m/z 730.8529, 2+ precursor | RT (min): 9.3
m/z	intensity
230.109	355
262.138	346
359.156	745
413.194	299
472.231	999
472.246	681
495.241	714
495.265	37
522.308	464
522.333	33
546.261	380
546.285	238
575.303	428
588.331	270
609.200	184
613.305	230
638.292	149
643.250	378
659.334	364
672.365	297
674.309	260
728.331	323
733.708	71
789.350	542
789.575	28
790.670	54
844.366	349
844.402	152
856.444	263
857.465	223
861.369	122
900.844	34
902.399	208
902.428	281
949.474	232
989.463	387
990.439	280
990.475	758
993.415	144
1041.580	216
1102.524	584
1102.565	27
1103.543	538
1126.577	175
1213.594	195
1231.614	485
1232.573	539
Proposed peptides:
- [+57.0215]-TAELSLDQFHDK, probability 65%
- something unlisted, probability 35%
Neutral mass: 1459.691 Da
Annotation:
b2	230.109
y2	262.138
b3	359.156
internal QFH	413.194
b4	472.246
y8^2	495.241
y4	546.261
b6	672.365
y6	789.350
y7	902.428
y8	989.463
y9	1102.565
y10-18	1213.594
y10	1231.614

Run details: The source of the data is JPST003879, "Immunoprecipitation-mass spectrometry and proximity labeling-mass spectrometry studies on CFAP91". The sample was prepared from Mus musculus. Recorded for this sample: method: nanoLC-MS/MS, timsTOF Pro. The protease here was trypsin.